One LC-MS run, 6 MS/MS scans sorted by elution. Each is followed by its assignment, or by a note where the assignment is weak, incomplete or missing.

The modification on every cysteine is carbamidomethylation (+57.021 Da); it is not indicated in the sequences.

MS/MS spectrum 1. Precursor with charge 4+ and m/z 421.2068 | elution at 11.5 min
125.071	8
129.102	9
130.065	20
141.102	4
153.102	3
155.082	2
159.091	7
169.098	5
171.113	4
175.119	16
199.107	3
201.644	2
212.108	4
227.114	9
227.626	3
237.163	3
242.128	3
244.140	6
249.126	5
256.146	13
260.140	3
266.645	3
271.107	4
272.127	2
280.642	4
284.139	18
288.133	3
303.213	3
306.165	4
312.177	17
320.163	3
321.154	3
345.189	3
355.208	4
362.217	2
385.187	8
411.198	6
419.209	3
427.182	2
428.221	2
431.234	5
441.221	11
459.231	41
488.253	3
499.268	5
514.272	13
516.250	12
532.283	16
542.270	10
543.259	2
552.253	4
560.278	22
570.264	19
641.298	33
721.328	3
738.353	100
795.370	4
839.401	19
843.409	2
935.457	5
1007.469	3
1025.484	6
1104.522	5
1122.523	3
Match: SRTNTPWTPAEEHR
ID confidence: very strong
Precursor mass error: +0.8 ppm; Explained intensity: 78%; Residues whose order the peaks leave open: S1-R2
Interpreted peaks: 141.102: int PA-CO, 159.091: immonium W, 169.098: int PA, 171.113: int TP-CO, 175.119: y(1)+, 199.107: int TP, 212.108: y(3)-H2O++, 227.114: b(2)-NH3+, 244.140: b(2)+, 256.146: int PW-CO, 260.140: int WT-CO, 272.127: b(5)-NH3++, 280.642: b(5)++, 284.139: int PW, 288.133: int WT, 312.177: y(2)+, 320.163: b(6)-H2O++, 321.154: y(5)++, 345.189: b(3)+, 385.187: int TPW, 411.198: y(7)-H2O++, 427.182: int PAEE, 431.234: a(4)+, 441.221: y(3)+, 459.231: b(4)+, 532.283: a(5)+, 542.270: b(5)-H2O+, 552.253: y(4)-H2O+, 560.278: b(5)+, 570.264: y(4)+, 641.298: y(5)+, 721.328: y(6)-NH3+, 738.353: y(6)+, 839.401: y(7)+, 843.409: b(7)+, 1007.469: y(8)-H2O+, 1025.484: y(8)+, 1104.522: y(9)-H2O+, 1122.523: y(9)+

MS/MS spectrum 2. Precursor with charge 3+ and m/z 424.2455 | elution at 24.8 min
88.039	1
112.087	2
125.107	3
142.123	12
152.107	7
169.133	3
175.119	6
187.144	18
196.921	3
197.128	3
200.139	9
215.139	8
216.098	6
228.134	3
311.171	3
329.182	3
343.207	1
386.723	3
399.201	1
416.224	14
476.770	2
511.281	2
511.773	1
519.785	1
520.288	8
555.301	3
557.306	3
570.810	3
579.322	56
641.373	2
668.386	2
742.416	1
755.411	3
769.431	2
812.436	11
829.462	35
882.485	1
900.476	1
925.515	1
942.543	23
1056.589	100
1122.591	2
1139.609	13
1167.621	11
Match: LTNLGSLRPGSR
ID confidence: very strong
Precursor mass error: -0.5 ppm; Explained intensity: 82%; Residues whose order the peaks leave open: L7-R8, P9-S11
Interpreted peaks: 112.087: immonium R-NH3, 175.119: y(1)+, 187.144: a(2)+, 197.128: b(2)-H2O+, 200.139: int NL-CO, 215.139: b(2)+, 216.098: int TN, 228.134: int NL, 311.171: b(3)-H2O+, 329.182: b(3)+, 343.207: y(6)++, 386.723: y(7)++, 399.201: y(4)-NH3+, 416.224: y(4)+, 520.288: y(10)-NH3++, 555.301: y(5)-NH3+, 570.810: y(11)-NH3++, 579.322: y(11)++, 668.386: y(6)-NH3+, 755.411: y(7)-NH3+, 812.436: y(8)-NH3+, 829.462: y(8)+, 925.515: y(9)-NH3+, 942.543: y(9)+, 1056.589: y(10)+

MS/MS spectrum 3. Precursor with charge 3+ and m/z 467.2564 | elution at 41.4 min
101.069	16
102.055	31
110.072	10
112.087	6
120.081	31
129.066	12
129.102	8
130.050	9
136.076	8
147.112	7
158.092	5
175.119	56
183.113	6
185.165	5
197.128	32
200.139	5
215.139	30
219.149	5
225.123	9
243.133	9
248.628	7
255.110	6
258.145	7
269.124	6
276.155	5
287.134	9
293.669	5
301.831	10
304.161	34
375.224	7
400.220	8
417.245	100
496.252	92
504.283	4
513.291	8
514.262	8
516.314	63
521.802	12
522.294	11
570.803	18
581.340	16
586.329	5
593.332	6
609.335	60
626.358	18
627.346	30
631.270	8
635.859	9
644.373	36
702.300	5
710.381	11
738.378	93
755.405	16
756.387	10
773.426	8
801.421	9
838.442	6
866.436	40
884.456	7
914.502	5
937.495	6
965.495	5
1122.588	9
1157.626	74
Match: EIDRLEQVIER
ID confidence: very strong
Precursor mass error: +0.5 ppm; Explained intensity: 74%; Residues whose order the peaks leave open: none
Interpreted peaks: 102.055: a(1)+, 112.087: immonium R-NH3, 158.092: y(1)-NH3+, 175.119: y(1)+, 215.139: a(2)+, 225.123: b(2)-H2O+, 243.133: b(2)+, 248.628: b(4)-H2O++, 287.134: y(2)-NH3+, 304.161: y(2)+, 400.220: y(3)-NH3+, 417.245: y(3)+, 496.252: b(4)-H2O+, 513.291: y(8)-NH3++, 514.262: b(4)+, 516.314: y(4)+, 521.802: y(8)++, 570.803: y(9)-NH3++, 609.335: b(5)-H2O+, 626.358: y(5)-H2O+, 627.346: b(5)+, 635.859: y(10)++, 644.373: y(5)+, 738.378: b(6)-H2O+, 755.405: y(6)-H2O+, 756.387: b(6)+, 866.436: b(7)-H2O+, 1157.626: y(9)+

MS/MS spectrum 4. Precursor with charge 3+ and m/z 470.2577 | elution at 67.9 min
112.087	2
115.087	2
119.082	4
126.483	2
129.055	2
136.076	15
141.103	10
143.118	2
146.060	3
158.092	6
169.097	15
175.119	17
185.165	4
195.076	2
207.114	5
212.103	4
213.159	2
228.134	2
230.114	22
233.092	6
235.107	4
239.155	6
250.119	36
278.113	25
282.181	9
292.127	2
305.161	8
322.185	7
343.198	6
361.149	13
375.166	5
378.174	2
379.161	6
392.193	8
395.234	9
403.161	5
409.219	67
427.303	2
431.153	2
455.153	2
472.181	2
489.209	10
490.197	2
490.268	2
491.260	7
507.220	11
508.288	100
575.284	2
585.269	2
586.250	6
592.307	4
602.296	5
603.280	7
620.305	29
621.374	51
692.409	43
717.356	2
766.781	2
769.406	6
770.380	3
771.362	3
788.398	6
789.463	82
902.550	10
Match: NYTQLPAIVSFR
ID confidence: very strong
Precursor mass error: +0.2 ppm; Explained intensity: 91%; Residues whose order the peaks leave open: N1-Y2
Interpreted peaks: 112.087: immonium R-NH3, 136.076: immonium Y, 141.103: int PA-CO, 158.092: y(1)-NH3+, 169.097: int PA, 175.119: y(1)+, 185.165: int IV-CO, 207.114: int SF-CO, 212.103: int TQ-H2O, 213.159: int IV, 230.114: int TQ, 235.107: int SF, 250.119: a(2)+, 278.113: b(2)+, 282.181: int LPA, 305.161: y(2)-NH3+, 322.185: y(2)+, 343.198: int TQL, 361.149: b(3)-H2O+, 379.161: b(3)+, 392.193: y(3)-NH3+, 395.234: y(7)++, 409.219: y(3)+, 489.209: b(4)-H2O+, 490.197: b(4)-NH3+, 491.260: y(4)-NH3+, 507.220: b(4)+, 508.288: y(4)+, 592.307: a(5)+, 602.296: b(5)-H2O+, 603.280: b(5)-NH3+, 620.305: b(5)+, 621.374: y(5)+, 692.409: y(6)+, 717.356: b(6)+, 770.380: b(7)-H2O+, 771.362: b(7)-NH3+, 788.398: b(7)+, 789.463: y(7)+, 902.550: y(8)+

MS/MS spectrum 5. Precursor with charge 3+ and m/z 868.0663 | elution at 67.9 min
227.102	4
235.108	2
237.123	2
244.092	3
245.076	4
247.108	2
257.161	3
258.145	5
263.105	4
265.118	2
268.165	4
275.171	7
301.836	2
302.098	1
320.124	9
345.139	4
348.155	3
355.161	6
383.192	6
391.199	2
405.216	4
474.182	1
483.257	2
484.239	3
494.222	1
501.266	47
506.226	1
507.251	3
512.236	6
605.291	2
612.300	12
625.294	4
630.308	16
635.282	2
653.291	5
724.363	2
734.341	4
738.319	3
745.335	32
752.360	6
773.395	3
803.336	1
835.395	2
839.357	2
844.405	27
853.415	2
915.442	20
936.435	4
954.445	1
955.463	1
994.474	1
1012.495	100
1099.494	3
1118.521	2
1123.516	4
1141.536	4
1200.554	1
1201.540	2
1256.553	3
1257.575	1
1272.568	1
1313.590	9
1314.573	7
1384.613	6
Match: FDGLGYVTTYTAGDEPAVDEPEQK
ID confidence: very strong
Precursor mass error: +0.5 ppm; Explained intensity: 88%; Residues whose order the peaks leave open: F1-D2, L4-Y6, T9-T11, P21-E22, Q23-K24
Interpreted peaks: 227.102: int EP, 235.108: a(2)+, 237.123: int TY-CO, 244.092: int AGD, 245.076: int DE, 247.108: int TY-H2O, 257.161: y(2)-H2O+, 258.145: y(2)-NH3+, 263.105: b(2)+, 265.118: int TY, 268.165: int PAV, 275.171: y(2)+, 302.098: int GDE, 320.124: b(3)+, 345.139: int TAGD, 355.161: int PEQ, 383.192: int PAVD, 391.199: int GLGY, 483.257: y(4)-H2O+, 484.239: y(4)-NH3+, 501.266: y(4)+, 512.236: int PAVDE, 612.300: y(5)-H2O+, 625.294: a(6)+, 630.308: y(5)+, 635.282: b(6)-H2O+, 653.291: b(6)+, 724.363: a(7)+, 745.335: y(6)+, 752.360: b(7)+, 835.395: b(8)-H2O+, 844.405: y(7)+, 853.415: b(8)+, 915.442: y(8)+, 994.474: y(9)-H2O+, 1012.495: y(9)+, 1123.516: y(10)-H2O+, 1141.536: y(10)+, 1200.554: b(11)-H2O+, 1256.553: y(11)+, 1313.590: y(12)+, 1384.613: y(13)+

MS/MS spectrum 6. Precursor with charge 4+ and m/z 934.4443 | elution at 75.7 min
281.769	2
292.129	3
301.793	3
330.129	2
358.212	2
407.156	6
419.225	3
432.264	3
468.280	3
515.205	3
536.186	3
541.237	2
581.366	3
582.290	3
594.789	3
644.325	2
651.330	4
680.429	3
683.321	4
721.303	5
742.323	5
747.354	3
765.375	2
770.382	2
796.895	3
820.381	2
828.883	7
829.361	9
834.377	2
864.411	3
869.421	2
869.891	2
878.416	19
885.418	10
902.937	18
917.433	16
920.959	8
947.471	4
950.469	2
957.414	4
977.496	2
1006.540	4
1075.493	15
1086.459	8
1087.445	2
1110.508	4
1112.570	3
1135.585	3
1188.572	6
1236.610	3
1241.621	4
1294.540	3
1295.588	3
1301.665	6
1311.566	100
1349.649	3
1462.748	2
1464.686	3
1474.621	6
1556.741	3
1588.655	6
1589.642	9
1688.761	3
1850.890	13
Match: AMM(ox)DAGKPGSIILVASMSGTIVNYPQEQSCYNASK
ID confidence: weak
Other contenders: AM(ox)MDAGKPGSIILVASMSGTIVNYPQEQSCYNASK (weak)
Interpreted peaks (top candidate): 419.225: y(4)+, 468.280: int PGSII, 536.186: b(5)+, 581.366: int PGSIIL, 582.290: y(5)+, 594.789: b(12)++, 651.330: b(13)++, 721.303: b(7)+, 742.323: y(6)+, 829.361: y(7)+, 917.433: b(19)++, 957.414: y(8)+, 1075.493: b(11)+, 1086.459: y(9)+, 1188.572: b(12)+, 1294.540: y(11)-NH3+, 1301.665: b(13)+, 1311.566: y(11)+, 1474.621: y(12)+, 1588.655: y(13)+

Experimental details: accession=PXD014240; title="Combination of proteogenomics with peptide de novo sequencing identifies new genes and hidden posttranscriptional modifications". The sample was prepared from Sordaria macrospora. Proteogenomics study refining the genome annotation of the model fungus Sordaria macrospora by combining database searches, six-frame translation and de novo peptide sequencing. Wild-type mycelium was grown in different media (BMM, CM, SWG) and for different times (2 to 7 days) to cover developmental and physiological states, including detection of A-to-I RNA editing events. Experimental condition: strain: R19027 (wild type); genotype: wild type; genome: PRJNA391581; material: mycelium; time: 7 days; medium: BMM liquid medium; method: trypsin digestion, pH 8. The proteins underwent trypsin digestion.